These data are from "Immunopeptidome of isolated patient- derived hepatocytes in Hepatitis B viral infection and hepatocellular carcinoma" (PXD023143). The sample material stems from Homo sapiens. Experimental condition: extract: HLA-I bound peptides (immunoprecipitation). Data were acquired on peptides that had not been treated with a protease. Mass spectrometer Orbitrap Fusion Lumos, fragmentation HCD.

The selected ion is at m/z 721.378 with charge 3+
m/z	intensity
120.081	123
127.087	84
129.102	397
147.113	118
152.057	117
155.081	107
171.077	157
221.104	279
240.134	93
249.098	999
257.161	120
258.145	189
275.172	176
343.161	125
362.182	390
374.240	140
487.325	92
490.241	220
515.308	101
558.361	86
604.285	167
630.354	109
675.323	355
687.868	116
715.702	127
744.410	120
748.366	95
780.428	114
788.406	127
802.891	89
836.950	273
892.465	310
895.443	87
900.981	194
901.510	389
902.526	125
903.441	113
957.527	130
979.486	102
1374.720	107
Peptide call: (-17.03)-QHIQNAIDTEKSQQALVQK [99%]
Modified residues: cyclisation to pyroglutamate on the N-terminus | Chemical formula: C92H152N28O32 | Explained intensity: 82% | Bonds covered: 14 of 18 | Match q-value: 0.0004 | Protein match: ATP synthase peripheral stalk subunit b, mitochondrial (ATP5PB, P24539) | Protein's organism: Homo sapiens | Neutral mass: 2161.112 Da | Stretches of unproven order: Q1-H2, T9-E10, S12-Q14
Assignments: 147.113 = y1 | 275.172 = y2 | 374.240 = y3 | 487.325 = y4 | 558.361 = y5 | 901.510 = y8 | 515.308 = y9²⁺ | 630.354 = y11²⁺ | 1374.720 = y12 | 687.868 = y12²⁺ | 744.410 = y13²⁺ | 836.950 = y15²⁺ | 900.981 = y16²⁺ | 957.527 = y17²⁺ | 249.098 = b2 | 362.182 = b3 | 490.241 = b4 | 604.285 = b5 | 675.323 = b6 | 788.406 = b7 | 903.441 = b8 | 802.891 = b14²⁺ | 129.102 = y1-H2O | 257.161 = y2-H2O | 258.145 = y2-NH3 | 892.465 = y16-NH3²⁺ | 221.104 = a2 | 715.702 = precursor-NH3³⁺